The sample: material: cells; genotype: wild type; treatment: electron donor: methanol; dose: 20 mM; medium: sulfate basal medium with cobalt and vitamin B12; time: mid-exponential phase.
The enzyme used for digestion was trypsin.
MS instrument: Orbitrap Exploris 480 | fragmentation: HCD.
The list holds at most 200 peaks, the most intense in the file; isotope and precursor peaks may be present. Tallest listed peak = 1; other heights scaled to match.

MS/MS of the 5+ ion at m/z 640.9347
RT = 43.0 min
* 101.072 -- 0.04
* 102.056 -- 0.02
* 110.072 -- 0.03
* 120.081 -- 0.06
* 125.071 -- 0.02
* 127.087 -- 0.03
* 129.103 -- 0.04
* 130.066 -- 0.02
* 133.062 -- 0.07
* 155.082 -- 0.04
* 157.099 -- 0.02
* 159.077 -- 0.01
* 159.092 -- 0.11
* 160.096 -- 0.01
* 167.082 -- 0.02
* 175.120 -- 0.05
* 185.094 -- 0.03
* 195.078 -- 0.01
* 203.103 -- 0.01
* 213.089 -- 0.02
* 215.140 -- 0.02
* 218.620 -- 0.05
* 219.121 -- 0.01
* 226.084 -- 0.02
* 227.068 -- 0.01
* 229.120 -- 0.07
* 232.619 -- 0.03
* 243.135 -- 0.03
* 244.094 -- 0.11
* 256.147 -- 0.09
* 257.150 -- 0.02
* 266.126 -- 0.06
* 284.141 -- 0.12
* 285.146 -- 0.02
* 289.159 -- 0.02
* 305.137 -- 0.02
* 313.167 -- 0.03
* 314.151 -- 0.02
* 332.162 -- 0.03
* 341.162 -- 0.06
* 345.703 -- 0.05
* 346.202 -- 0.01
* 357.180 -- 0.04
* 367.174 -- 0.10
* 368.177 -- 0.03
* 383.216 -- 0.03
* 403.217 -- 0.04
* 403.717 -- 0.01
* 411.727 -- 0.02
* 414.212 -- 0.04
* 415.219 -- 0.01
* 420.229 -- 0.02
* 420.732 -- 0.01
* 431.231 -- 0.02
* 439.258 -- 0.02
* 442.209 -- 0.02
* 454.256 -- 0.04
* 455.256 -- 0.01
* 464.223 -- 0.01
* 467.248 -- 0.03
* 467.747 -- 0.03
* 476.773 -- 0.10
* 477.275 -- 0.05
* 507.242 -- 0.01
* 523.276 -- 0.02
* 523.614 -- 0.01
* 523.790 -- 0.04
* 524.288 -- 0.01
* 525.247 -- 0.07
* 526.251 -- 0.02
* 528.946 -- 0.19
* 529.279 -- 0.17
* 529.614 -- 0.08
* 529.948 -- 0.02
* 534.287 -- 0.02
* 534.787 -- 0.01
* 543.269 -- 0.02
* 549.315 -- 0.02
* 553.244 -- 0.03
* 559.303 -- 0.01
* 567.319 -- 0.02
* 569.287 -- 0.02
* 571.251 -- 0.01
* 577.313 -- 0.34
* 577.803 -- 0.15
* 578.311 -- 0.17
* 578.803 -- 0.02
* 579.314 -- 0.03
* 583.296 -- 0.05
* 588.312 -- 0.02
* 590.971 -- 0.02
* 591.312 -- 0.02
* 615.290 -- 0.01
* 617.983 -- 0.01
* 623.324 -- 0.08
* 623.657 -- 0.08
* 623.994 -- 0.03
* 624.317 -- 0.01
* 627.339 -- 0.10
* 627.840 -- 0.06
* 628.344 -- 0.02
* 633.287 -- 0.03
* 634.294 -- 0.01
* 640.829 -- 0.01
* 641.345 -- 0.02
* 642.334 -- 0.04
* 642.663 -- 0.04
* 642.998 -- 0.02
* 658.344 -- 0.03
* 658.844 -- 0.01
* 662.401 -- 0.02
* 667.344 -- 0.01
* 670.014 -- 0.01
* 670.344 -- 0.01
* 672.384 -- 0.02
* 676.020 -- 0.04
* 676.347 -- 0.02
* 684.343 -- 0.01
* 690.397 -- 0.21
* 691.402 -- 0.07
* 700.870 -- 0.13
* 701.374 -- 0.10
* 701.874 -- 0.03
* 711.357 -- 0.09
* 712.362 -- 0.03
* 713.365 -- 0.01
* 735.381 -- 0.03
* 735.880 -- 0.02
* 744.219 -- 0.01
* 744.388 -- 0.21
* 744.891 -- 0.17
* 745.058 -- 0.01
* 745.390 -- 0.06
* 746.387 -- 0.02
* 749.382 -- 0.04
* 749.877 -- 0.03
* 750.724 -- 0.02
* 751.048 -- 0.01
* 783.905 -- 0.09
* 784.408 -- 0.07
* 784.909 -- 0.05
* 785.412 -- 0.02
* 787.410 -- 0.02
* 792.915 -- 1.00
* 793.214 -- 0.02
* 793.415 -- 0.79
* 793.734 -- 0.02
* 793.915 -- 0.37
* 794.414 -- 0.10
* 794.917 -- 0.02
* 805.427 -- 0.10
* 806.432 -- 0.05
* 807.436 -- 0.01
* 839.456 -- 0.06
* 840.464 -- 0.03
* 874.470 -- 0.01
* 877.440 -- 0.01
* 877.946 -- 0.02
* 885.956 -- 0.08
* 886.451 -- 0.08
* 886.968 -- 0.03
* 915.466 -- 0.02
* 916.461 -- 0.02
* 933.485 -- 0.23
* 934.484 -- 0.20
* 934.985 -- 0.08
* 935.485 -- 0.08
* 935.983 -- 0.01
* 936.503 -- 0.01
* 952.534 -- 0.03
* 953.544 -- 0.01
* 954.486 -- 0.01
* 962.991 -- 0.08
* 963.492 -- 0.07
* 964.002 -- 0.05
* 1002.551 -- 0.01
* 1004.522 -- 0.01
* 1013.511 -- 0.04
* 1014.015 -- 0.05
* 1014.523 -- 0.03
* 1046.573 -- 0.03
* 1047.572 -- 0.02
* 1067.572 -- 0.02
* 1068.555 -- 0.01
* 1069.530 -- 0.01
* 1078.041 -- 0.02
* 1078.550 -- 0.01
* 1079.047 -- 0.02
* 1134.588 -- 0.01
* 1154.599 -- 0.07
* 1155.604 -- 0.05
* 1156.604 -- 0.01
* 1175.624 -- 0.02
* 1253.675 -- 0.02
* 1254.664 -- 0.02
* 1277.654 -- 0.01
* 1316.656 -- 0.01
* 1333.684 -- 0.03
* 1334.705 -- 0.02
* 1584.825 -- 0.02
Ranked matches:
* HQTPLLDQLETGPWPSFVSDIKQEAAHR (very high, 99%)
Elemental formula: C143H218N40O44
Calculated monoisotopic mass: 3199.6051 Da
Precursor mass error: +10.0 ppm
Bond coverage: 25 of 27
Source protein: Dissimilatory-type sulfite reductase subunit alpha (dsrA, A0A4P6I528)
Residues: 4-31
Measured neutral mass: 3199.637 Da
Residues whose order the peaks leave open: H1-Q2, A26-H27
Marked peaks: 792.915 y14 2+, 793.415 y14 2+ iso1, 793.915 y14 2+ iso2, 577.313 b5, 933.485 b8, 690.397 b6, 744.388 y13 2+, 934.484 b8 iso1, 528.946 y14 3+, 529.279 y14 3+ iso1, 578.311 b5 iso1, 744.891 y13 2+ iso1, 577.803 y10 2+, 700.870 y12 2+, 284.141 internal PW, 244.094 internal DQ, 159.092 imm. W, 701.374 y12 2+ iso1, 794.414 y14 2+ iso3, 627.339 y11 2+, 476.773 y8 2+, 367.174 b3, 805.427 b7, 256.147 internal PW-CO, 711.357 y6, 783.905 y14-H2O 2+, 962.991 y17 2+, 623.324 y16 3+, 623.657 y16 3+ iso1, 886.451 y15 2+ iso1, 529.614 y14 3+ iso2, 885.956 y15 2+, 935.485 b8 iso2, 784.408 y14-H2O 2+ iso1, 691.402 b6 iso1, 229.120 internal LD, 963.492 y17 2+ iso1, 1154.599 y10, 839.456 y7, 745.390 y13 2+ iso2, 627.840 y11 2+ iso1, 266.126 b2, 341.162 internal GPW, 120.081 imm. F, 345.703 b6 2+, 806.432 b7 iso1, 175.120 y1, 964.002 y17 2+ iso2, 477.275 y8 2+ iso1, 1014.015 y18 2+ iso1, 583.296 y5, 1155.604 y10 iso1, 784.909 y14-H2O 2+ iso2, 1013.511 y18 2+, 403.217 b7 2+, 155.082 internal GP, 454.256 y4, 523.790 b9 2+, 101.072 imm. Q, 676.020 y18 3+, 357.180 internal LDQ, 127.087 internal GP-CO, 232.619 b4 2+, 701.874 y12 2+ iso2, 658.344 b12-H2O 2+, 623.994 y16 3+ iso2, 633.287 internal PSFVSD, 185.094 internal PS, 1046.573 b9, 1014.523 y18 2+ iso2, 712.362 y6 iso1, 579.314 b5 iso2, 467.248 b8 2+, 952.534 y8, 110.072 imm. H, 332.162 internal PSF, 243.135 internal LE, 840.464 y7 iso1, 383.216 y3, 1333.684 b12, 368.177 b3 iso1, 467.747 b8 2+ iso1, 735.381 y13-H2O 2+, 215.140 internal LE-CO, 529.948 y14 3+ iso3, 534.287 y9 2+, 672.384 b6-H2O, 431.231 internal PSFV, 628.344 y11 2+ iso2, 735.880 y13-H2O 2+ iso1, 102.056 imm. E, 590.971 y15 3+, 1584.825 y14, 157.099 internal PS-CO, 1253.675 y11, 549.315 a5, 1175.624 b10, 662.401 a6, 915.466 b8-H2O, 442.209 internal TGPW, 285.146 internal PW iso1, 1078.041 y19 2+, 787.410 b7-H2O, 916.461 b8-H2O iso1, 257.150 internal PW-CO iso1, 1047.572 b9 iso1, 314.151 internal PSF-H2O, 1067.572 y9, 785.412 y14-H2O 2+ iso3, 877.946 y15-NH3 2+ iso1, 439.258 internal PLLD, 167.082 internal PS-H2O, 588.312 b10 2+, 569.287 y10-NH3 2+, 289.159 b5 2+, 420.229 y7 2+, 567.319 internal PLLDQ, 1079.047 y19 2+ iso2, 420.732 y7 2+ iso1, 1004.522 y18-H2O 2+, 403.717 b7 2+ iso1, 877.440 y15-NH3 2+, 159.077 internal TG, 807.436 b7 iso2, 346.202 b6 2+ iso1, 713.365 y6 iso2, 559.303 b5-H2O, 524.288 b9 2+ iso1, 160.096 imm. W iso1, 953.544 y8 iso1, 634.294 internal PSFVSD iso1, 1078.550 y19 2+ iso1, 1069.530 y19-NH3 2+, 658.844 b12-H2O 2+ iso1, 667.344 b12 2+, 1316.656 b12-NH3, 455.256 y4 iso1, 464.223 b4, 415.219 internal VSDI, 534.787 y9 2+ iso1, 1156.604 y10 iso2, 954.486 y17-NH3 2+, 1134.588 y20 2+